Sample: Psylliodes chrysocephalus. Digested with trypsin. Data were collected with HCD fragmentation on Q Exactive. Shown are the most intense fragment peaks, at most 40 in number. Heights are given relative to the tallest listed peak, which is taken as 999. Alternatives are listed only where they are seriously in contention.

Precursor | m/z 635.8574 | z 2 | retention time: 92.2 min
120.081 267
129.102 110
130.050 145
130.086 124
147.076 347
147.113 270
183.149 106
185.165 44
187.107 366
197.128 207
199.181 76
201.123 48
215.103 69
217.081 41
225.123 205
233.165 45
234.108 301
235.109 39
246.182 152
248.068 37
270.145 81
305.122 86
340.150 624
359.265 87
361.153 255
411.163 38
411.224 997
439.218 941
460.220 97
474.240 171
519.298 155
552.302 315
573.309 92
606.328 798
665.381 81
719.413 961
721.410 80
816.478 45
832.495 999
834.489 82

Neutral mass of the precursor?
A neutral mass of 1269.700 Da follows from (m/z − 1.00728) × 2.

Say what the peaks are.
147.11 -> y1; 246.18 -> y2; 359.27 -> y3; 519.30 -> y4; 606.33 -> y5; 719.41 -> y6; 832.50 -> y7; 225.12 -> b2; 340.15 -> b3; 439.22 -> b4; 552.30 -> b5; 665.38 -> b6; 129.10 -> y1-H2O; 130.09 -> y1-NH3; 197.13 -> a2; 411.22 -> a4; 187.11 -> internal DV-CO; 201.12 -> internal LS; 215.10 -> internal DV; 248.07 -> internal SC[+57.0215]; 361.15 -> internal LSC[+57.0215]; 460.22 -> internal SC[+57.0215]LV; 474.24 -> internal LLSC[+57.0215]

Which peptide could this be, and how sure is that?
[-17.0265]-QIDVLLSC[+57.0215]LVK
Estimated probability: 0.99